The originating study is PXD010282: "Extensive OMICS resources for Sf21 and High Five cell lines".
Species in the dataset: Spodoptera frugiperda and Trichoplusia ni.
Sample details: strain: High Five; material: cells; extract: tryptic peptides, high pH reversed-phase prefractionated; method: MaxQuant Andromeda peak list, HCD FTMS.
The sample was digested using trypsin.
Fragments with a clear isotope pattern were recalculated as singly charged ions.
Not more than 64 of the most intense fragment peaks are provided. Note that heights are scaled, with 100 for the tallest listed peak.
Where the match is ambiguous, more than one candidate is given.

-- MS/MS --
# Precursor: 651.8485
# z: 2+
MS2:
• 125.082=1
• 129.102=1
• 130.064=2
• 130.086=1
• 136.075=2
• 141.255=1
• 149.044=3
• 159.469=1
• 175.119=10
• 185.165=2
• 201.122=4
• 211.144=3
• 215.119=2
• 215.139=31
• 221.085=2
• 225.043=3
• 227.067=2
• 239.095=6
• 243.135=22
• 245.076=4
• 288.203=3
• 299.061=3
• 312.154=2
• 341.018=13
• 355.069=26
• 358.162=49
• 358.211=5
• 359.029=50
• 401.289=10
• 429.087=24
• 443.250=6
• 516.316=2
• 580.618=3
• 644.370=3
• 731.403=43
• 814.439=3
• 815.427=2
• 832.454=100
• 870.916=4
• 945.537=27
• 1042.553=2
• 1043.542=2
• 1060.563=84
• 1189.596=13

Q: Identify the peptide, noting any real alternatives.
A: LEDITSQDLIR (confidence 99%)

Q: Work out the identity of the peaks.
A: 832.454 y7, 1060.563 y9, 358.162 b3, 731.403 y6, 215.139 a2, 945.537 y8, 243.135 b2, 1189.596 y10, 175.119 y1, 401.289 y3, 245.076 internal ED, 644.370 y5, 814.439 y7-H2O, 288.203 y2, 1042.553 y9-H2O, 1043.542 y9-NH3, 815.427 y7-NH3, 516.316 y4, 227.067 internal ED-H2O

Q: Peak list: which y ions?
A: y1, y2, y3, y4, y5, y6, y7, y8, y9 and y10.

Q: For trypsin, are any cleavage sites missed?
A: It has none.

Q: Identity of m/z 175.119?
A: mz=175.119; ion=y1; description=the last residue (R), charge 1+